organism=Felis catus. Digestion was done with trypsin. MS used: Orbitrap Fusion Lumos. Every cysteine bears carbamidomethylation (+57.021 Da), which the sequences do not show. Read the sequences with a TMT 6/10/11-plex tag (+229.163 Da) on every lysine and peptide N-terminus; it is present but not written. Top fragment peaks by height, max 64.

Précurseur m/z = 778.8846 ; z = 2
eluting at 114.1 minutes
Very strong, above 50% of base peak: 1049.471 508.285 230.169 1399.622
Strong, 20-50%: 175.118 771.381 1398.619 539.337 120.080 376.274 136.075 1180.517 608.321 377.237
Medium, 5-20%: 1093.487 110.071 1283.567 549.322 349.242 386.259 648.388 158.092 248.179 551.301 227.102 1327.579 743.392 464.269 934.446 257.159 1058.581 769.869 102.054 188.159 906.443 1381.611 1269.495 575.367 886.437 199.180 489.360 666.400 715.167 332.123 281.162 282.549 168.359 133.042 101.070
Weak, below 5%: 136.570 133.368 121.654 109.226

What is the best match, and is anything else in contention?
FSSGYYDFSVR
Estimated confidence: 0.99

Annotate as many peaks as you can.
F immonium	120.080
Y immonium	136.075
y1-NH3+	158.092
y1+	175.118
whole tag	230.169
y2-NH3+	257.159
a1+	349.242
b1+	377.237
b2+	464.269
y4+	508.285
b3+	551.301
b4+	608.321
a5+	743.392
p-H2O++	769.869
b5+	771.381
b6+	934.446
b7+	1049.471
y9+	1093.487
y10+	1180.517
b9+	1283.567